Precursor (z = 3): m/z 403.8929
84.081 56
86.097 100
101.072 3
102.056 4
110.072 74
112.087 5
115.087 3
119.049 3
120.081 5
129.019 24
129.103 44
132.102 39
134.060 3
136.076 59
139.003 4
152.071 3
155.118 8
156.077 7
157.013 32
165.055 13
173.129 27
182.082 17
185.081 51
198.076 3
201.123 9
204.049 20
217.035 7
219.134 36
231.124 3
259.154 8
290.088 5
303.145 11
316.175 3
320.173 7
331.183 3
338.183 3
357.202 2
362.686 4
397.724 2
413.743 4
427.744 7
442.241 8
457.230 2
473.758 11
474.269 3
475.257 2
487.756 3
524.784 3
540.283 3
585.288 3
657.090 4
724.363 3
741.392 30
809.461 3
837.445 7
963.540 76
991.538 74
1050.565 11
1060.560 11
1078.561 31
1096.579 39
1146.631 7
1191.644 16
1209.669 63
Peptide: YRHQRIHSL
Probability: 0.99
Chemical formula: C53H84N20O13 | Matched intensity: 58% | Bonds covered: 7 of 8 | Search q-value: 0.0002 | Protein: Zinc finger protein 445 (ZNF445, P59923) | Position in protein: 806-814 | Order not shown by the fragments: Y1-R2
Peaks accounted for:
imm(L/I)	86.097
imm(Q)	101.072
imm(H)	110.072
imm(R-NH3)	112.087
y1	132.102
imm(Y)	136.076
y2-H2O	201.123
y2	219.134
b2-NH3	303.145
b2	320.173
y3-H2O	338.183
b5-NH3^2+	362.686
b6^2+	427.744
b3	457.230
b7-NH3^2+	487.756
b4	585.288
b5-NH3	724.363
b5	741.392
b6-NH3	837.445
a7	963.540
b7	991.538
b8-H2O	1060.560
b8	1078.561
parent	1209.669

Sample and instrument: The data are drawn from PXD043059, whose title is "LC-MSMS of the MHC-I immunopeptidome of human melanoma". Sample organism: Homo sapiens. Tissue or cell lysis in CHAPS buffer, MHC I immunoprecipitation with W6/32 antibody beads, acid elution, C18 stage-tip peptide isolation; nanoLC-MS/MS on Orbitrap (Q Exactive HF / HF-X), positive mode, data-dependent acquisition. Conditions of this sample: extract: MHC class I immunoprecipitated peptides. No protease digestion was performed before the peptides were measured.